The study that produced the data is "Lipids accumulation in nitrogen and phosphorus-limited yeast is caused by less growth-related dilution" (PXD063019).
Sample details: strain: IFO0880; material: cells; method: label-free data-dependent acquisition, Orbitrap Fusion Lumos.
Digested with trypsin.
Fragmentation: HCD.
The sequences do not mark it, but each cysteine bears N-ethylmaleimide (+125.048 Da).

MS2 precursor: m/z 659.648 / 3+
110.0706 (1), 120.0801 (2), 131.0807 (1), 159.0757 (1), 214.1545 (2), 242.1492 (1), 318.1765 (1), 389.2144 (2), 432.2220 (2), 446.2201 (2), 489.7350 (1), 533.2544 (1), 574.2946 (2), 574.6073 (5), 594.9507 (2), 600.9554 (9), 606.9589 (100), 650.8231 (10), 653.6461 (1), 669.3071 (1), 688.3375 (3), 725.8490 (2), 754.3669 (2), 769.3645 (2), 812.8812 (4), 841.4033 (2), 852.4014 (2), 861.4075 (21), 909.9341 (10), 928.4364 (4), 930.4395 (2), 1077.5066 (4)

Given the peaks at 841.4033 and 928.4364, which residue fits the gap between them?
The distance between the peaks is 87.0331, which fits the residue mass of serine (S), 87.0320.

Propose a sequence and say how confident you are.
ASPPSSLGQSHSSTSSAGGFK
Confidence in the match: 99%
Runners-up: n/a

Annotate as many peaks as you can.
imm H 110.07, imm F 120.08, a2 131.08, b2 159.08, y11(2+) 533.25, y18(3+) 574.61, y19(3+) 606.96, prec-H2O(3+) 653.65, y14(2+) 669.31, y15(2+) 725.85, y8 754.37, y16(2+) 769.36, y17(2+) 812.88, y9 841.40, y18-H2O(2+) 852.40, y18(2+) 861.41, y19(2+) 909.93, y10 928.44